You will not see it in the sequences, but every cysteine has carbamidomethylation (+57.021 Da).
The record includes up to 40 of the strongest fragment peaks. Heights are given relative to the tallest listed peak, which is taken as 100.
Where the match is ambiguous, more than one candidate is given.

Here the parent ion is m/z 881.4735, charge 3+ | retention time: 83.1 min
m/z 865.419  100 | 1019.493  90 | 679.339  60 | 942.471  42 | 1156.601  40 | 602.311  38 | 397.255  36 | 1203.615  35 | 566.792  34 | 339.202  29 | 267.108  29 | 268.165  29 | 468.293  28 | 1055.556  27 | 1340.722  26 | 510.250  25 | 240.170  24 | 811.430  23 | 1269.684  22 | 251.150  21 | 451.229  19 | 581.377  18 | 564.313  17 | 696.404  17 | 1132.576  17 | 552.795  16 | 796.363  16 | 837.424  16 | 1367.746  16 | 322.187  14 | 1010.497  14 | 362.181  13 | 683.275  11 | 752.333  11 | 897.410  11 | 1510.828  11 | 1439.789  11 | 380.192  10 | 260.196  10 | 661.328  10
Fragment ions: 251.150 (int. HL), 260.196 (y2+), 267.108 (b2+), 268.165 (int. PGI), 322.187 (int. IAH), 339.202 (int. PGIA), 362.181 (b3-H2O+), 380.192 (b3+), 397.255 (y3+), 451.229 (b4+), 468.293 (y4+), 510.250 (b9++), 564.313 (b5+), 566.792 (b10++), 581.377 (y5+), 602.311 (b11++), 661.328 (b6-H2O+), 679.339 (b6+), 696.404 (y6+), 811.430 (y7+), 837.424 (a7+), 865.419 (b7+), 942.471 (y8+), 1019.493 (b9+), 1055.556 (y9+), 1132.576 (b10+), 1156.601 (y10+), 1203.615 (b11+), 1269.684 (y11+), 1340.722 (y12+), 1439.789 (y13+), 1510.828 (y14+)
Call: HELALDWPGIAVALTLMDDIAHLK 0.99
Formula: C121H192N30O34S | Monoisotopic mass: 2641.3938 Da | Cleavages seen: 20 of 23 | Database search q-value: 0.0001 | Residues whose order the peaks leave open: H1-E2, P8-G9, L23-K24

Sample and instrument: Sample organism: Escherichia coli. Proteolysis: trypsin. Fragmentation by HCD; spectra measured on Q Exactive.